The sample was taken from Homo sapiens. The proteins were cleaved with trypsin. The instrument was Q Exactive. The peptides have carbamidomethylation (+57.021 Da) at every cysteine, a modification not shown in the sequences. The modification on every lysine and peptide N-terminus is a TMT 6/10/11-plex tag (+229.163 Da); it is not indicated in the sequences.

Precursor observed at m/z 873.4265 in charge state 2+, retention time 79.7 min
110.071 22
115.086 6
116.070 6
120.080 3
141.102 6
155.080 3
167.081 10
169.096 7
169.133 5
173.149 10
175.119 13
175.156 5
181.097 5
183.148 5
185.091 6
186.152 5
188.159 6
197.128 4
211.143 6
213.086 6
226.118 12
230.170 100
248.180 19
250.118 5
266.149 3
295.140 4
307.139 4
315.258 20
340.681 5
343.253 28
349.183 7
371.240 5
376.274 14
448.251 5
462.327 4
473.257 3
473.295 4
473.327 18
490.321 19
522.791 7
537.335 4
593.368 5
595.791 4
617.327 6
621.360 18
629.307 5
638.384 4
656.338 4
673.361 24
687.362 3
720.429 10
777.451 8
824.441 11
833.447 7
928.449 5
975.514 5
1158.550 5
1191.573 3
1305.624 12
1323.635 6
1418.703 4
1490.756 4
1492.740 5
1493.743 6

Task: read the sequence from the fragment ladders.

Since the precursor at m/z 873.4265 has charge 2+, its neutral mass is 1744.838 Da.

y fragments, read from the C-terminus, starting with one water and one proton (19.018):
y1 175.119: +156.101 = R
y3 349.183: +174.064 = perhaps S + S
y4 448.251: +99.068 = V
y6 673.361: +225.110 = possibly P + Q (order not shown)
The whole peptide (MH+) lies 1072.48 above the last y ion, matching a stretch of undetermined residues

b series, read from the N-terminus, starting from a proton (1.007):
b1 343.253: +342.246 = L/I with the terminal +229.16
b2 490.321: +147.068 = F
b3 621.360: +131.039 = M
b4 720.429: +99.069 = V
b5 777.451: +57.022 = G

Between the cleavages of b 777.451 and y 673.361, by the precursor mass: 296.04 = a stretch of undetermined residues

Combined: LFMVG[gap 296.04][gap 225.110]V[gap 174.064]R. These steps give only the mass of each gap. Each L may be isoleucine.

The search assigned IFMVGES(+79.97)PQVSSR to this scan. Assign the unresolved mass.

- ES(+79.97): calculated 296.041, observed 296.04
- PQ: calculated 225.111, observed 225.110
- SS: calculated 174.064, observed 174.064
Whole peptide: calculated 1744.842 Da, measured 1744.838.

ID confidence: 99%
Fragment ions:
imm F	120.08
y(1)	175.12
intact tag	230.17
a(1)	315.26
b(1)	343.25
y(3)	349.18
y(4)	448.25
a(2)	462.33
b(2)	490.32
a(3)	593.37
b(3)	621.36
y(6)-NH3	656.34
y(6)	673.36
b(4)	720.43
b(5)	777.45
precursor-H3PO4(2+)	824.44
y(9)-H3PO4	928.45
b(7)-H3PO4	975.51
y(11)-H3PO4	1158.55
y(12)-H3PO4	1305.62